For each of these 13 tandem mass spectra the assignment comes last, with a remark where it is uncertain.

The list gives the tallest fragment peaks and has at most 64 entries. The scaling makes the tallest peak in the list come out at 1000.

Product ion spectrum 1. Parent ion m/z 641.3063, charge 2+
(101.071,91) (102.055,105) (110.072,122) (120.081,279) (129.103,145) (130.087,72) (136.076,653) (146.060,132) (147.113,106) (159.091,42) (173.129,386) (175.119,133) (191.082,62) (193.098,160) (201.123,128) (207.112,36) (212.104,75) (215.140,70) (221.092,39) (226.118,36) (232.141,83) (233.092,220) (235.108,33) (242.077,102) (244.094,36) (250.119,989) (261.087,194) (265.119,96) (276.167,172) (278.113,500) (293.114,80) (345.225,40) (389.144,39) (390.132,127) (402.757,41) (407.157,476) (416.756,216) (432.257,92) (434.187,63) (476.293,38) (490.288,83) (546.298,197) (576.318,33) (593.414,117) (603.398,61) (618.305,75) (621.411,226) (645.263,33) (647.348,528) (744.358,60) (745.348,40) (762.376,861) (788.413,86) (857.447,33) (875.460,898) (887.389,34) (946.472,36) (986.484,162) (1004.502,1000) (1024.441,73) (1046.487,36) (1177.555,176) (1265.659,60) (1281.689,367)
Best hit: NYEIDTNSIGR (secure)
Marked peaks: 102.055 -> immonium E | 136.076 -> immonium Y | 173.129 -> int SI-28 | 175.119 -> y1 | 201.123 -> int SI | 232.141 -> y2 | 250.119 -> a2 | 261.087 -> b2-17 | 265.119 -> int YE-28 | 278.113 -> b2 | 293.114 -> int YE | 345.225 -> y3 | 389.144 -> b3-18 | 390.132 -> b3-17 | 407.157 -> b3 | 432.257 -> y4 | 546.298 -> y5 | 647.348 -> y6 | 744.358 -> y7-18 | 745.348 -> y7-17 | 762.376 -> y7 | 857.447 -> y8-18 | 875.460 -> y8 | 986.484 -> y9-18 | 1004.502 -> y9

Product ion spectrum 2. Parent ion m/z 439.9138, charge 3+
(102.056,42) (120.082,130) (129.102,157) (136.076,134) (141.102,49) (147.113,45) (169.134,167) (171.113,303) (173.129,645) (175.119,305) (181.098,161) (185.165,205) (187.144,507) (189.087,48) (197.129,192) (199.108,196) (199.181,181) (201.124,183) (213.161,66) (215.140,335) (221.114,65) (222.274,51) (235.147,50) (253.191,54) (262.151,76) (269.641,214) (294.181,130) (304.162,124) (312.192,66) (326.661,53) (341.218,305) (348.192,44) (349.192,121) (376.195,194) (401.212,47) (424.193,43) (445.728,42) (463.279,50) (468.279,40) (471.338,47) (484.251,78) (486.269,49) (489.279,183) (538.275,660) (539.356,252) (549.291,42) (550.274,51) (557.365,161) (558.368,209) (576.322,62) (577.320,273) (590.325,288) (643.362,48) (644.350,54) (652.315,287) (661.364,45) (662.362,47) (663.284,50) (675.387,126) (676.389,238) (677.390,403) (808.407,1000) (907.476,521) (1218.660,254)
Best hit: VPTLVGVNPHER (secure)
Marked peaks: 102.056 -> immonium E | 169.134 -> a2 | 175.119 -> y1 | 197.129 -> b2 | 221.114 -> y3^2+ | 269.641 -> y4^2+ | 294.181 -> int PTL-18 | 304.162 -> y2 | 312.192 -> int PTL | 326.661 -> y5^2+ | 376.195 -> y6^2+ | 424.193 -> y3-17 | 445.728 -> y8-17^2+ | 468.279 -> int PTLVG | 538.275 -> y4 | 652.315 -> y5 | 808.407 -> y7 | 907.476 -> y8 | 1218.660 -> y11

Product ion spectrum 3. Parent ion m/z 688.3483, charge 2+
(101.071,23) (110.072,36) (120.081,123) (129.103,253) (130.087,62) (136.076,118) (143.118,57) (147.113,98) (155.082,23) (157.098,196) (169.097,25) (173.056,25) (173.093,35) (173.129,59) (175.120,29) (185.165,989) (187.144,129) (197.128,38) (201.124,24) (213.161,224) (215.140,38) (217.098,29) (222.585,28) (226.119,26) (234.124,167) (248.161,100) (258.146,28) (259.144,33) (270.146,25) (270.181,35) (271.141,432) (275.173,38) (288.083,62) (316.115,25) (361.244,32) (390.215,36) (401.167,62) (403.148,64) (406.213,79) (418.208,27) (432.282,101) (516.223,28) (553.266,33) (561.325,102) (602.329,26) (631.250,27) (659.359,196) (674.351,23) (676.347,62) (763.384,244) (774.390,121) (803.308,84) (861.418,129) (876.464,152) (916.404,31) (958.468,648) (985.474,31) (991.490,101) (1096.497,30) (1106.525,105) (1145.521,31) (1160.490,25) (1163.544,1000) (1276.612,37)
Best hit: VIGDDLSDEAITK (secure)
Marked peaks: 129.103 -> y1-18 | 130.087 -> y1-17 | 147.113 -> y1 | 173.056 -> int GD | 173.129 -> int LS-28 | 185.165 -> a2 | 187.144 -> int IT-28 | 197.128 -> int IT-18 | 201.124 -> int LS | 213.161 -> b2 | 215.140 -> int IT | 248.161 -> y2 | 270.181 -> b3 | 288.083 -> int GDD | 316.115 -> int DEA | 361.244 -> y3 | 401.167 -> int IGDD | 403.148 -> int SDEA | 432.282 -> y4 | 561.325 -> y5 | 676.347 -> y6 | 763.384 -> y7 | 876.464 -> y8 | 991.490 -> y9 | 1106.525 -> y10 | 1145.521 -> y11-18 | 1163.544 -> y11 | 1276.612 -> y12

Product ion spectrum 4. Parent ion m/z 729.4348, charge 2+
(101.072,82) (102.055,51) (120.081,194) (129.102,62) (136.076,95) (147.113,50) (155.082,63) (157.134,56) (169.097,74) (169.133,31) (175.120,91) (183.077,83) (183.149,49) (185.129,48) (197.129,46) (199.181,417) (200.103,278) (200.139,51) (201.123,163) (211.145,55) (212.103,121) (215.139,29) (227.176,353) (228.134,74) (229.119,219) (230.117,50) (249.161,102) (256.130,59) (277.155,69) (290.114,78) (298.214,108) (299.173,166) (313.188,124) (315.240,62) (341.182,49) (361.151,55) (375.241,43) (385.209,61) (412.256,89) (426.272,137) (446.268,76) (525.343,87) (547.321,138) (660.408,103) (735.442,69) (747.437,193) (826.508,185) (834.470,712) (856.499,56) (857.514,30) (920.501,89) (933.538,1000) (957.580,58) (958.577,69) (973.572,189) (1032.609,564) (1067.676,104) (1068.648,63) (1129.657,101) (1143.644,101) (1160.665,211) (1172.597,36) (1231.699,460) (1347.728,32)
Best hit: LIAQVVSSITASLR (secure)
Marked peaks: 101.072 -> immonium Q | 157.134 -> int IA-28 | 175.120 -> y1 | 185.129 -> int IA | 197.129 -> int IT-18 | 199.181 -> a2 | 200.103 -> int AQ | 200.139 -> int QV-28 | 201.123 -> int SI | 215.139 -> int IT | 227.176 -> b2 | 228.134 -> int QV | 298.214 -> b3 | 299.173 -> int AQV | 313.188 -> int IAQ | 412.256 -> int IAQV | 426.272 -> b4 | 446.268 -> y4 | 525.343 -> b5 | 547.321 -> y5 | 660.408 -> y6 | 747.437 -> y7 | 834.470 -> y8 | 933.538 -> y9 | 1032.609 -> y10 | 1143.644 -> y11-17 | 1160.665 -> y11 | 1231.699 -> y12

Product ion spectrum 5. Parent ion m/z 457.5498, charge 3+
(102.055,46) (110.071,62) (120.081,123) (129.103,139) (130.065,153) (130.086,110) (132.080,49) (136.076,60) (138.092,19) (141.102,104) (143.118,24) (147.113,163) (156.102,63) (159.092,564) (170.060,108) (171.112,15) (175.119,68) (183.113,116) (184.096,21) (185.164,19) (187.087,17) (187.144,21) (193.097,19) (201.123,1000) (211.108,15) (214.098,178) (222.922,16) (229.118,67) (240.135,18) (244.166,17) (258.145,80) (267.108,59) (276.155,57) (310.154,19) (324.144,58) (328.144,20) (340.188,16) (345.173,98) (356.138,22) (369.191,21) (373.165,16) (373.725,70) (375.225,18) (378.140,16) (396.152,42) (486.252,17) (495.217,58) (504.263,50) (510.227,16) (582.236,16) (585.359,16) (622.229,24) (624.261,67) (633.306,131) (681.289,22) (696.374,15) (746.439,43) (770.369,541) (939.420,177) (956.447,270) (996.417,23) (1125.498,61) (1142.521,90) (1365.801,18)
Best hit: DLWWHEEVEK (secure)
Marked peaks: 102.055 -> immonium E | 110.071 -> immonium H | 129.103 -> y1-18 | 130.086 -> y1-17 | 147.113 -> y1 | 159.092 -> immonium W | 201.123 -> a2 | 211.108 -> b2-18 | 229.118 -> b2 | 258.145 -> y2-18 | 267.108 -> int HE | 276.155 -> y2 | 324.144 -> int WH | 345.173 -> int WW-28 | 373.165 -> int WW | 375.225 -> y3 | 378.140 -> int HEE-18 | 396.152 -> int HEE | 486.252 -> y4-18 | 495.217 -> int HEEV | 504.263 -> y4 | 510.227 -> int WWH | 633.306 -> y5 | 770.369 -> y6 | 939.420 -> y7-17 | 956.447 -> y7 | 996.417 -> b7 | 1125.498 -> y8-17 | 1142.521 -> y8

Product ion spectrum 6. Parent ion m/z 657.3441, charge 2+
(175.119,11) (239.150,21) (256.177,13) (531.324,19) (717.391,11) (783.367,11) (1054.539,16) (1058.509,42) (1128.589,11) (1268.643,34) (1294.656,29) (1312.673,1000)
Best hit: VRPEDADLVSGR (probable)
Marked peaks: 175.119 -> y1 | 239.150 -> b2-17 | 256.177 -> b2 | 531.324 -> y5 | 717.391 -> y7 | 783.367 -> b7 | 1058.509 -> y10

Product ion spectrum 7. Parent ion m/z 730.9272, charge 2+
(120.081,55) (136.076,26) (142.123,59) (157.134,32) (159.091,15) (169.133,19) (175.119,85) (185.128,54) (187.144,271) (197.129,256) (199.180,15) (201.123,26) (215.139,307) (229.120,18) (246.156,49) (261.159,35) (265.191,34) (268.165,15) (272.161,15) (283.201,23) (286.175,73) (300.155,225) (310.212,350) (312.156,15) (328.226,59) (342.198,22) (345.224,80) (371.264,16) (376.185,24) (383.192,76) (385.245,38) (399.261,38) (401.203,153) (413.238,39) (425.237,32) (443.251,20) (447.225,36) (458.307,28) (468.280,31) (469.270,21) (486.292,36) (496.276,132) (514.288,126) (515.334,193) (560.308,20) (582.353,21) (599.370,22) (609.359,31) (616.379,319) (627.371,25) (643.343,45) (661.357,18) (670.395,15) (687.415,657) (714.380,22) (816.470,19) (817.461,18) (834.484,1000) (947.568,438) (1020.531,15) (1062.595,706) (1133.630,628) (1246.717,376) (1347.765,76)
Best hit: ITLADLFATGIVAR (secure)
Marked peaks: 120.081 -> immonium F | 157.134 -> int LA-28 | 175.119 -> y1 | 185.128 -> int LA | 187.144 -> a2 | 197.129 -> b2-18 | 201.123 -> int DL-28 | 215.139 -> b2 | 229.120 -> int DL | 246.156 -> y2 | 261.159 -> int LF | 268.165 -> int TLA-18 | 272.161 -> int TGI | 286.175 -> int TLA | 300.155 -> int LAD | 310.212 -> b3-18 | 328.226 -> b3 | 345.224 -> y3 | 371.264 -> a4 | 376.185 -> int DLF | 399.261 -> b4 | 401.203 -> int TLAD | 413.238 -> int LADL | 447.225 -> int ADLF | 458.307 -> y4 | 486.292 -> a5 | 496.276 -> b5-18 | 514.288 -> b5 | 515.334 -> y5 | 609.359 -> b6-18 | 616.379 -> y6 | 627.371 -> b6 | 670.395 -> y7-17 | 687.415 -> y7 | 816.470 -> y8-18 | 817.461 -> y8-17 | 834.484 -> y8 | 947.568 -> y9 | 1062.595 -> y10 | 1133.630 -> y11 | 1246.717 -> y12 | 1347.765 -> y13

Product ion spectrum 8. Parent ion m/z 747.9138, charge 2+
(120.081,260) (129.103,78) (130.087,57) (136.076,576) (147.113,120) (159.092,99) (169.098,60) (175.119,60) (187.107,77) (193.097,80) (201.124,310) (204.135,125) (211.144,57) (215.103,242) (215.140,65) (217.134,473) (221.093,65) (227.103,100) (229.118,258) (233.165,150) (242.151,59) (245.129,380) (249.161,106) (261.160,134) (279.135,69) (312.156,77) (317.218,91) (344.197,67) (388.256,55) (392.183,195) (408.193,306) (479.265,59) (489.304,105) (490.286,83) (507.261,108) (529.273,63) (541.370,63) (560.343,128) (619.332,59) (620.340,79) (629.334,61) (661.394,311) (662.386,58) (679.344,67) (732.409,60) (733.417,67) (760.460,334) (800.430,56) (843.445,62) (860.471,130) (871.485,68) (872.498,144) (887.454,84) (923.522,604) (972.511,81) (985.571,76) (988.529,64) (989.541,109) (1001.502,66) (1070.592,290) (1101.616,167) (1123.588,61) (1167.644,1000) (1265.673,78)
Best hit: VDIPFYVTATALGK (secure)
Marked peaks: 120.081 -> immonium F | 129.103 -> y1-18 | 130.087 -> y1-17 | 136.076 -> immonium Y | 147.113 -> y1 | 187.107 -> a2 | 201.124 -> int VT | 204.135 -> y2 | 211.144 -> int IP | 215.103 -> b2 | 217.134 -> int PF-28 | 229.118 -> int DI | 242.151 -> int ALG | 245.129 -> int PF | 317.218 -> y3 | 388.256 -> y4 | 408.193 -> int PFY | 489.304 -> y5 | 507.261 -> int PFYV | 560.343 -> y6 | 661.394 -> y7 | 679.344 -> int PFYVTA | 760.460 -> y8 | 923.522 -> y9 | 1070.592 -> y10 | 1167.644 -> y11

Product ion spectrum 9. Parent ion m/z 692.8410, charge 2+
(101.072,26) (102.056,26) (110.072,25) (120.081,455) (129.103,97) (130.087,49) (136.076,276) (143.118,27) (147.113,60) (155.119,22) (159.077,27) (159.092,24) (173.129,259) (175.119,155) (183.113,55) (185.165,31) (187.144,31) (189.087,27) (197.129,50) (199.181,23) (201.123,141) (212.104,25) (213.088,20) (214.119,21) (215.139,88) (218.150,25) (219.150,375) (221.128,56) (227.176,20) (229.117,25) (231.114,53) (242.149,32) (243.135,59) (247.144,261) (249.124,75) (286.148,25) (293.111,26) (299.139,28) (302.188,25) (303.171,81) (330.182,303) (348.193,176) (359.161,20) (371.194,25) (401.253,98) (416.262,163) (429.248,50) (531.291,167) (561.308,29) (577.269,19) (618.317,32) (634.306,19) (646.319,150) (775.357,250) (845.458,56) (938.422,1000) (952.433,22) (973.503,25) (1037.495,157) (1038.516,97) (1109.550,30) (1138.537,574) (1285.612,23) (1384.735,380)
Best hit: VFTVYEDDLQR (secure)
Marked peaks: 101.072 -> immonium Q | 102.056 -> immonium E | 120.081 -> immonium F | 136.076 -> immonium Y | 173.129 -> int TV-28 | 175.119 -> y1 | 183.113 -> int TV-18 | 201.123 -> int TV | 219.150 -> a2 | 221.128 -> int FT-28 | 229.117 -> int DL | 231.114 -> int FT-18 | 242.149 -> int LQ | 247.144 -> b2 | 249.124 -> int FT | 286.148 -> y2-17 | 293.111 -> int YE | 330.182 -> b3-18 | 348.193 -> b3 | 416.262 -> y3 | 429.248 -> b4-18 | 531.291 -> y4 | 634.306 -> y10-18^2+ | 646.319 -> y5 | 775.357 -> y6 | 938.422 -> y7 | 1037.495 -> y8 | 1138.537 -> y9 | 1285.612 -> y10

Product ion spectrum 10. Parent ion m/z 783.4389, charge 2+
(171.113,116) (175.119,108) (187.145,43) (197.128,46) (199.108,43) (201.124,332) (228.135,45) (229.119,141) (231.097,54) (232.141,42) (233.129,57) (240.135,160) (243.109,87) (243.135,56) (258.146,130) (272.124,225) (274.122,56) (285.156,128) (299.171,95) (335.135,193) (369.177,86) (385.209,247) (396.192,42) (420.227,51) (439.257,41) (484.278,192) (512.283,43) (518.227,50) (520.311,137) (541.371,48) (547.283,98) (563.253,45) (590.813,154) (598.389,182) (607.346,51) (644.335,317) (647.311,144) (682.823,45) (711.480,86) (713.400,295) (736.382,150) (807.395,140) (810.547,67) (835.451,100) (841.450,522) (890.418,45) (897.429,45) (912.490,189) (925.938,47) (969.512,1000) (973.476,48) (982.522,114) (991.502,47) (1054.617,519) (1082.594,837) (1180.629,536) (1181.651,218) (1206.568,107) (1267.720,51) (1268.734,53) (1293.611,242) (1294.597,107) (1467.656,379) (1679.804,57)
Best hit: AAELVLGAGAPAIAEGR (secure)
Marked peaks: 175.119 -> y1 | 232.141 -> y2 | 240.135 -> int APA | 272.124 -> b3 | 299.171 -> int LGAG | 385.209 -> b4 | 484.278 -> b5 | 713.400 -> y7 | 841.450 -> y9 | 912.490 -> y10 | 969.512 -> y11 | 1082.594 -> y12

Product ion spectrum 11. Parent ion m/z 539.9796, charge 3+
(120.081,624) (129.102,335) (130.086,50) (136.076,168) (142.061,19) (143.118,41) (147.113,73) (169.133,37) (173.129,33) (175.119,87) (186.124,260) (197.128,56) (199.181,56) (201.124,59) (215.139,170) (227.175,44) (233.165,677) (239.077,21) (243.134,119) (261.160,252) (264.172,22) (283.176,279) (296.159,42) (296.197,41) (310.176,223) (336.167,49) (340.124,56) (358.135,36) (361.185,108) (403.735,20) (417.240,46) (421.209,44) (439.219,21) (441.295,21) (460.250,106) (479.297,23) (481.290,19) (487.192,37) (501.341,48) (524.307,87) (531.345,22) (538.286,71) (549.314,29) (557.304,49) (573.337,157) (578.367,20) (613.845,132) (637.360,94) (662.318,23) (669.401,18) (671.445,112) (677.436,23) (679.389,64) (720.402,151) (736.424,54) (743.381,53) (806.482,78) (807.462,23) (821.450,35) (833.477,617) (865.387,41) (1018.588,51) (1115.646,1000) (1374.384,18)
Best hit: FIIEPGKPVVVEYK (secure)
Marked peaks: 120.081 -> immonium F | 129.102 -> y1-18 | 130.086 -> y1-17 | 136.076 -> immonium Y | 147.113 -> y1 | 169.133 -> int PV-28 | 186.124 -> int GK | 197.128 -> int PV | 199.181 -> int II-28 | 215.139 -> int IE-28 | 227.175 -> int II | 233.165 -> a2 | 243.134 -> int IE | 261.160 -> b2 | 283.176 -> int PGK | 296.197 -> int PVV | 310.176 -> y2 | 417.240 -> y7^2+ | 421.209 -> y3-18 | 439.219 -> y3 | 479.297 -> int PGKPV | 481.290 -> y8^2+ | 524.307 -> int PVVVE | 538.286 -> y4 | 578.367 -> int PGKPVV | 613.845 -> y11-18^2+ | 637.360 -> y5 | 679.389 -> y12^2+ | 736.424 -> y6 | 833.477 -> y7 | 1018.588 -> y9 | 1115.646 -> y10

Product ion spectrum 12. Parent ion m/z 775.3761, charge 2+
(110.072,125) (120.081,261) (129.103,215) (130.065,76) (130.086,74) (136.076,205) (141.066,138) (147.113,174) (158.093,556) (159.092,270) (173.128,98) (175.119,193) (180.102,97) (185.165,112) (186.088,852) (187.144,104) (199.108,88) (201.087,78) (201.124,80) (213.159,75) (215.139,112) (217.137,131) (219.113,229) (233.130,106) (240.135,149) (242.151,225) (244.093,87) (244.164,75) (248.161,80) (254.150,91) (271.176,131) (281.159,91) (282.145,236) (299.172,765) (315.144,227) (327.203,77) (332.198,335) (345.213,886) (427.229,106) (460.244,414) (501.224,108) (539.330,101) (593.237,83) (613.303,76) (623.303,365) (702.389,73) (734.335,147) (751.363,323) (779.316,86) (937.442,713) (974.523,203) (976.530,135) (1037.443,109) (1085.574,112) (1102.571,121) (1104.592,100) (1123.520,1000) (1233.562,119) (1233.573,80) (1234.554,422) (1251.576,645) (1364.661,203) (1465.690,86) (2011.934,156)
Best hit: NAIQWWQYDPTK (secure)
Marked peaks: 129.103 -> y1-18 | 130.086 -> y1-17 | 136.076 -> immonium Y | 147.113 -> y1 | 158.093 -> a2 | 159.092 -> immonium W | 186.088 -> b2 | 199.108 -> int PT | 242.151 -> int IQ | 248.161 -> y2 | 271.176 -> a3 | 281.159 -> b3-18 | 282.145 -> b3-17 | 299.172 -> b3 | 315.144 -> int QW | 327.203 -> y3-18 | 345.213 -> y3 | 427.229 -> b4 | 460.244 -> y4 | 501.224 -> int QWW | 593.237 -> int WQYD | 623.303 -> y5 | 734.335 -> y6-17 | 751.363 -> y6 | 937.442 -> y7 | 1123.520 -> y8 | 1233.573 -> y9-18 | 1234.554 -> y9-17 | 1251.576 -> y9 | 1364.661 -> y10

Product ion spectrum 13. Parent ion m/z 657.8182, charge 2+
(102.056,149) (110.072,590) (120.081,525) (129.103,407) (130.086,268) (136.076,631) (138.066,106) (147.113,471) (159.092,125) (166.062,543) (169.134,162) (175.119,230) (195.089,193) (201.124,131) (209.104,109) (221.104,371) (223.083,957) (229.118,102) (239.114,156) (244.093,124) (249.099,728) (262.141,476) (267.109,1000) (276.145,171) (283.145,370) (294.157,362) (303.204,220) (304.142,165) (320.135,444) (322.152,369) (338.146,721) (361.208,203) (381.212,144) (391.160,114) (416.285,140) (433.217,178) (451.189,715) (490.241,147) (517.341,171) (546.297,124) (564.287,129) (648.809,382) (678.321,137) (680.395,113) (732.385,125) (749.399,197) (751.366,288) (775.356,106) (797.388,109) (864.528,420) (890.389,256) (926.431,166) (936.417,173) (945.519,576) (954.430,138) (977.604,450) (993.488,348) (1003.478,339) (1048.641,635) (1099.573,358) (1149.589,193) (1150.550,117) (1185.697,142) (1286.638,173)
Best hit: AGIPELDPAEM[Oxidation]R (uncertain)
Marked peaks: 102.056 -> immonium E | 175.119 -> y1 | 304.142 -> y2-18 | 322.152 -> y2 | 451.189 -> y3 | 648.809 -> p-18^2+ | 993.488 -> b10

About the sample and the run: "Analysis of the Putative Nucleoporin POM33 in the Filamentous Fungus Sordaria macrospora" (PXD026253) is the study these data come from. The sample under study is from Sordaria macrospora. The study asks which proteins interact with the putative nucleoporin POM33 in Sordaria macrospora, and whether it anchors the STRIPAK complex. TagRFP-T pulldowns from a POM33-TagRFP-T complemented deletion strain were compared with a free TagRFP-T control strain, with three biological replicates in two independent experiments, followed by label-free quantification. Protease for the digest: trypsin. Measurements were performed with Q Exactive HF as the instrument. Peaks come from MaxQuant's processed lists, in which most multiply charged fragments are given as 1+.